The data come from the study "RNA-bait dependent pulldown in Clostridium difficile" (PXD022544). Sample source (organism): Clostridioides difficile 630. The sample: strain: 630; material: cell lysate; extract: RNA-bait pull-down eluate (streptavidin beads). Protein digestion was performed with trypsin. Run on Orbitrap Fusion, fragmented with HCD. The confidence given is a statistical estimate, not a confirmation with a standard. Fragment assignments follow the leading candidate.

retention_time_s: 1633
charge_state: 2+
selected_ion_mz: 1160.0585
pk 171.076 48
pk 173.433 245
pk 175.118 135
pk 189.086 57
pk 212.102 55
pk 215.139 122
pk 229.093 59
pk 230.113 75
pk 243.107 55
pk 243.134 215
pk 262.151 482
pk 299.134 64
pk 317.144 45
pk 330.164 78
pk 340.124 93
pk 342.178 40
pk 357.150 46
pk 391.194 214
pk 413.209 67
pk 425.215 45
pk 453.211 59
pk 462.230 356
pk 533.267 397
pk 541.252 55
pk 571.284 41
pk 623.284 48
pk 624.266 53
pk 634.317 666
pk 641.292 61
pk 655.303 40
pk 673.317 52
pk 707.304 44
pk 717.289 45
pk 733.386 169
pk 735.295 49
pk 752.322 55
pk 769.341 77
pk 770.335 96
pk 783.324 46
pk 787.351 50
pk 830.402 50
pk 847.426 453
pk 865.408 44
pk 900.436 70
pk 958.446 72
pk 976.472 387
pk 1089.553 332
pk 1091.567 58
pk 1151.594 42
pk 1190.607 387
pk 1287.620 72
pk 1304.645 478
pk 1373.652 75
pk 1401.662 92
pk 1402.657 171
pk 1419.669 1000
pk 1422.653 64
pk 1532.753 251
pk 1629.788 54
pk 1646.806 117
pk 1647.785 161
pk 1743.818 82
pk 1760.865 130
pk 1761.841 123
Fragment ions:
mz,ion
175.118,y(1)
262.151,y(2)
391.194,y(3)
462.230,y(4)
533.267,y(5)
634.317,y(6)
733.386,y(7)
847.426,y(8)
976.472,y(9)
1089.553,y(10)
1190.607,y(11)
1304.645,y(12)
1419.669,y(13)
1532.753,y(14)
1646.806,y(15)
1760.865,y(16)
243.134,b(2)
330.164,b(3)
673.317,b(6)
787.351,b(7)
900.436,b(8)
830.402,y(8)-NH3
958.446,y(9)-H2O
1287.620,y(12)-NH3
1401.662,y(13)-H2O
1402.657,y(13)-NH3
1629.788,y(15)-NH3
1743.818,y(16)-NH3
413.209,b(4)-H2O
655.303,b(6)-H2O
769.341,b(7)-H2O
770.335,b(7)-NH3
215.139,a(2)
171.076,internal-ST-H2O
189.086,internal-ST
212.102,internal-TQ-H2O
229.093,internal-NN
230.113,internal-TQ
243.107,internal-QN
299.134,internal-STQ-H2O
317.144,internal-STQ
342.178,internal-NNL
357.150,internal-QNN
Possible sequences:
1. LESTQNNLN(deam)NTLENVTAAESR (prob. 50%)
2. LESTQNNLN(deam)NTIENVTAAESR (prob. 50%)